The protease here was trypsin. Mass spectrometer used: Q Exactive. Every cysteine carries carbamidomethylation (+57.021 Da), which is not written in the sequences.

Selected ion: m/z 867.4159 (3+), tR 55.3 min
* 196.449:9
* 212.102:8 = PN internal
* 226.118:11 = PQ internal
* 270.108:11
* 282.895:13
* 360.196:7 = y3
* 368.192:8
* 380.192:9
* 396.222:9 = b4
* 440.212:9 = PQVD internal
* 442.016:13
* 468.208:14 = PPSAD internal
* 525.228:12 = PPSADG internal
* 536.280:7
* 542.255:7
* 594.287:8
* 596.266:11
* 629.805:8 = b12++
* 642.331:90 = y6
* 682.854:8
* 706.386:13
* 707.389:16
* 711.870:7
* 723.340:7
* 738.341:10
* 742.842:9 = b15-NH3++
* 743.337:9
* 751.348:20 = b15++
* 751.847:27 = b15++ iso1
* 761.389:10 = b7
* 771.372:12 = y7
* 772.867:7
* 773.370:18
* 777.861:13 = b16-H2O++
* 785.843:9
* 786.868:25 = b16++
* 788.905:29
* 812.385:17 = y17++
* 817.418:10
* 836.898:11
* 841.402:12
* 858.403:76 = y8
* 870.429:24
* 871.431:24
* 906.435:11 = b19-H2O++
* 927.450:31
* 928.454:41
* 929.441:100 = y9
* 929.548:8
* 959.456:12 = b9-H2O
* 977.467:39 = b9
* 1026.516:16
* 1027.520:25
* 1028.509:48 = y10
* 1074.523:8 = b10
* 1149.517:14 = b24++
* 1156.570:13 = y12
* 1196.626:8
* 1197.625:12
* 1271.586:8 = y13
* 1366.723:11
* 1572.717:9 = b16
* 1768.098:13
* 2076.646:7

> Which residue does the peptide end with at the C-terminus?
Residue: arginine (R).

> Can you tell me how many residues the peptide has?
The peptide is 26 residues long.

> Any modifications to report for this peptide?
No, none.

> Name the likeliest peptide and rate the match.
1. APQVDLHSEPPSADGAVASEPNAGQR (near certain)

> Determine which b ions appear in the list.
b4, b7, b9, b10, b12, b15, b16 and b24.

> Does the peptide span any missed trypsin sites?
Zero.

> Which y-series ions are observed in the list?
y3, y6, y7, y8, y9, y10, y12, y13 and y17.

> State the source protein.
DNA replication licensing factor MCM4 (MCM4, A0A671UPS9), residues 119 to 144.